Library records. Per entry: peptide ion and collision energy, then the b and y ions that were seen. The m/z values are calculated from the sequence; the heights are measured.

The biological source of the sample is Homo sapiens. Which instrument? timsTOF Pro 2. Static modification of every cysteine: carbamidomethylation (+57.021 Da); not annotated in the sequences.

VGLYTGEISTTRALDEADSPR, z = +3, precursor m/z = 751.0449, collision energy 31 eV
270.181/245 = b3
591.314/431 = b6
990.481/622 = b19²⁺
991.477/999 = y18²⁺

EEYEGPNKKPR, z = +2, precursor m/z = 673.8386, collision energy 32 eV
259.092/485 = b2
400.267/911 = y3
422.156/984 = b3
528.362/485 = y4
551.198/749 = b4
642.405/661 = y5
739.457/162 = y6
796.479/999 = y7
925.521/617 = y8
947.411/455 = b8
1075.505/925 = b9
1088.585/353 = y9
1172.558/793 = b10

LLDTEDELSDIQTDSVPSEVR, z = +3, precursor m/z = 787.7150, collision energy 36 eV
227.175/721 = b2
443.250/633 = b4
572.293/733 = b5
673.333/488 = y12²⁺
716.849/644 = y13²⁺
773.391/544 = y14²⁺
816.362/222 = b7
837.913/666 = y15²⁺
895.426/833 = y16²⁺
929.446/655 = b8
1010.471/733 = y18²⁺
1067.985/999 = y19²⁺
1117.548/233 = y10
1124.527/555 = y20²⁺

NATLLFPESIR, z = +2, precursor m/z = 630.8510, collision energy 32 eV
287.135/305 = b3
375.235/85 = y3
400.219/467 = b4
504.278/266 = y4
513.303/270 = b5
601.330/999 = y5
660.372/289 = b6
748.399/926 = y6
861.483/783 = y7
973.499/100 = b9
974.567/444 = y8
1075.615/251 = y9